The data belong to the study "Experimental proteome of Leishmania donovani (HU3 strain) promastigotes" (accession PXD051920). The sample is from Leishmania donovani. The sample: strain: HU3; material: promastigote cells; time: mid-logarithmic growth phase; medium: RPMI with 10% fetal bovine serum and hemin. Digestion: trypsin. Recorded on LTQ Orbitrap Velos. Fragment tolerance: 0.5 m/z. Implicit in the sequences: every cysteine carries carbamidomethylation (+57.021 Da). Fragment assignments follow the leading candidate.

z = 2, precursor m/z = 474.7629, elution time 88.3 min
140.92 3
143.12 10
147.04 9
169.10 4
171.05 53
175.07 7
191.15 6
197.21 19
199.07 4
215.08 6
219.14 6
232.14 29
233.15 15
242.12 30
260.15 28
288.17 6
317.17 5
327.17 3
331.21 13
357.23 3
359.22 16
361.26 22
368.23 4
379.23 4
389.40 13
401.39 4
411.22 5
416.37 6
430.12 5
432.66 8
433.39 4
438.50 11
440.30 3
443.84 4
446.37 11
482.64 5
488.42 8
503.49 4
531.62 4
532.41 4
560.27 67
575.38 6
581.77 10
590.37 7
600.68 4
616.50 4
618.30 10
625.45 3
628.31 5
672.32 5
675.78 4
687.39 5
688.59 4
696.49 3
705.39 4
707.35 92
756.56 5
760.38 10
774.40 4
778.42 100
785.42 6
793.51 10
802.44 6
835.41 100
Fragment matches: 147.04: y1 +K, 260.15: y2 +L, 331.21: y3 +A, 446.37: y4 +D, 560.27: y5 +N, 707.35: y6 +F, 778.42: y7 +A, 835.41: y8 +G, 171.05: b2 +LG, 242.12: b3 +A, 618.30: b6 +FND, 802.44: b8 +AL, 760.38: y7-H2O, 672.32: b7-NH3, 785.42: b8-NH3, 143.12: a2, 774.40: a8
Proposed sequence: LGAFNDALK (99%)
Chemical formula: C43H69N11O13 | Calculated monoisotopic mass: 947.5076 Da | Explained intensity: 63% | Bonds covered: 8 of 8 | Protein: Stress-induced protein 1 (CGC20_22930, Q4JHN0) | Location: 405-413 | Protein's organism: Leishmania donovani | Observed mass: 947.511 Da